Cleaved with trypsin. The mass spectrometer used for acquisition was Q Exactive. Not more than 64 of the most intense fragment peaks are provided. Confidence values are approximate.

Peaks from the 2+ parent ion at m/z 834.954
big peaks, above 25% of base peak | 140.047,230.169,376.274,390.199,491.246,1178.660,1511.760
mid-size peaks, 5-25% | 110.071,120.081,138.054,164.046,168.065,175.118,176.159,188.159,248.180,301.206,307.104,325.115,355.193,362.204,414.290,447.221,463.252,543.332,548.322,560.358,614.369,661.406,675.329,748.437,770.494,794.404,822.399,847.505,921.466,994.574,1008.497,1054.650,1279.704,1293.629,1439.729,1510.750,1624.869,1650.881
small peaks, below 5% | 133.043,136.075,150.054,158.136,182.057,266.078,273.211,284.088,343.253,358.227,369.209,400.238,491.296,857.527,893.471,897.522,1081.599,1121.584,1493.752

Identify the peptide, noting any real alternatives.
[+229.1629]-C[+57.0215]TPSFVSLGDK[+229.1629] (secure)

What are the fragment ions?
120.081 is immonium F, 133.043 is immonium C(cam), 230.169 is whole tag, 362.204 is a1, 376.274 is y1, 390.199 is b1, 463.252 is a2, 491.246 is b2, 491.296 is y2, 548.322 is y3, 661.406 is y4, 675.329 is b4, 748.437 is y5, 794.404 is a5, 822.399 is b5, 847.505 is y6, 893.471 is a6, 921.466 is b6, 994.574 is y7, 1008.497 is b7, 1081.599 is y8, 1121.584 is b8, 1178.660 is y9, 1279.704 is y10, 1293.629 is b10

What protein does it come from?
Uncharacterized protein (NEMVEDRAFT_v1g233881, A7RFJ9), residues 34 to 44.

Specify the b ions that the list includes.
b1, b2, b4, b5, b6, b7, b8 and b10.

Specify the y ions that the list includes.
y1, y2, y3, y4, y5, y6, y7, y8, y9 and y10.

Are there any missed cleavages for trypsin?
Missed sites: 0.